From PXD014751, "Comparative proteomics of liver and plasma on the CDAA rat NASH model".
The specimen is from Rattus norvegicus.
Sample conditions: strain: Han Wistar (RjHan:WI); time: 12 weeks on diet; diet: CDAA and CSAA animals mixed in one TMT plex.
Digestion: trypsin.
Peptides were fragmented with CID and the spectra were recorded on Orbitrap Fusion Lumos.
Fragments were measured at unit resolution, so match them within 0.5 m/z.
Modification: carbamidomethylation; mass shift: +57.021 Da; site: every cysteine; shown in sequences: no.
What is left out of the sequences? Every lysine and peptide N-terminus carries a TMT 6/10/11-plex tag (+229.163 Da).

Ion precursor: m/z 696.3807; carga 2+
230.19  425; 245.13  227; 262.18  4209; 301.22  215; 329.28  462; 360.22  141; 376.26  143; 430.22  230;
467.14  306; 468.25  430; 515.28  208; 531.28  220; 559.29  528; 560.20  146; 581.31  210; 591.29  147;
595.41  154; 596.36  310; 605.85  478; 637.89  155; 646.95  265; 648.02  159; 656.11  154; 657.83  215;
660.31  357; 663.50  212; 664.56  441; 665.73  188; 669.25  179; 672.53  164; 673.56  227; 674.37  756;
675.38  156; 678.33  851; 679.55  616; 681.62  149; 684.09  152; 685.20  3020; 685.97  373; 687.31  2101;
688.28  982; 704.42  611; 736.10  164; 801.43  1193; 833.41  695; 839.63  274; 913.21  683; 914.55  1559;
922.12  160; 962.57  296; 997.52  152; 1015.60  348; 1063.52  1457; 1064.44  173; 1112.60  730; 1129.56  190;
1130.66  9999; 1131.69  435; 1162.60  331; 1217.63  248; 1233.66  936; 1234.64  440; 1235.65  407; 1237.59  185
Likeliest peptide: VTEELLTDSR, probability 0.99
Mods: only the fixed ones | Chemical formula: C56[13C]4H103N14[15N]O22 | Precursor mass error: -2.7 ppm | Explained intensity: 57% | Bond coverage: 9 of 9 | Source protein: Signal recognition particle subunit SRP68 (Srp68, A0A8I6G2B2) | Location: 180-189 | Protein's organism: Rattus norvegicus | Residues whose order the peaks leave open: none
Interpreted peaks:
| m/z | ion |
|---|---|
| 245.13 | y2-NH3 |
| 262.18 | y2 |
| 301.22 | a1 |
| 329.28 | b1 |
| 430.22 | b2 |
| 531.28 | a3 |
| 559.29 | b3 |
| 560.20 | b3 13C |
| 660.31 | a4 |
| 704.42 | y6 |
| 801.43 | b5 |
| 833.41 | y7 |
| 914.55 | b6 |
| 962.57 | y8 |
| 1015.60 | b7 |
| 1063.52 | y9 |
| 1064.44 | y9 13C |
| 1112.60 | b8-H2O |
| 1130.66 | b8 |
| 1131.69 | b8 13C |
| 1217.63 | b9 |